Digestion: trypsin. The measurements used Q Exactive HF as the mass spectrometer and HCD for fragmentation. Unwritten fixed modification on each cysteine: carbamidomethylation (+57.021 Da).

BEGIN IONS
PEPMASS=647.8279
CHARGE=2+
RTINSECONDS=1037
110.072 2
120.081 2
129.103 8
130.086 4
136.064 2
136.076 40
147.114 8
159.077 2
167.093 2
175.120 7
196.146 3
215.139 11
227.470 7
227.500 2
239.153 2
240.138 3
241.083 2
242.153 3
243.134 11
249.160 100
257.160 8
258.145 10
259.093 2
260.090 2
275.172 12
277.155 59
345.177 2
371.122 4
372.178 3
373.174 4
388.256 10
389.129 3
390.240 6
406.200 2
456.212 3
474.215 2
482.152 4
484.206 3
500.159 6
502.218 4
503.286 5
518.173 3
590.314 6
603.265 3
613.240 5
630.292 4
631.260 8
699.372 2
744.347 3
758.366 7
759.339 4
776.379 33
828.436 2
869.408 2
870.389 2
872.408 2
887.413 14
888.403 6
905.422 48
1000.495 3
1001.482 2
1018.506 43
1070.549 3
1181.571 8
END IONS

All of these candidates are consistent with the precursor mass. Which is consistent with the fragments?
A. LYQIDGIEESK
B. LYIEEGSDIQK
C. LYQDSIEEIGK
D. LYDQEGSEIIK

B = LYIEEGSDIQK. b and y ions matched to peaks: 4 for A, 11 for B, 4 for C and 4 for D.

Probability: 0.99
Fragment annotation: 129.103 = y1-H2O, 130.086 = y1-NH3, 136.076 = immonium Y, 147.114 = y1, 215.139 = int(IE-CO), 241.083 = int(EE-H2O), 242.153 = int(IQ), 243.134 = int(IE), 249.160 = a2, 257.160 = y2-H2O, 258.145 = y2-NH3, 259.093 = int(EE), 260.090 = int(GSD), 275.172 = y2, 277.155 = b2, 372.178 = int(IEE), 373.174 = int(GSDI), 388.256 = y3, 389.129 = int(EGSD), 390.240 = b3, 406.200 = int(YIE), 503.286 = y4, 590.314 = y5, 758.366 = y7-H2O, 776.379 = y7, 887.413 = y8-H2O, 888.403 = y8-NH3, 905.422 = y8, 1000.495 = y9-H2O, 1001.482 = y9-NH3, 1018.506 = y9, 1181.571 = y10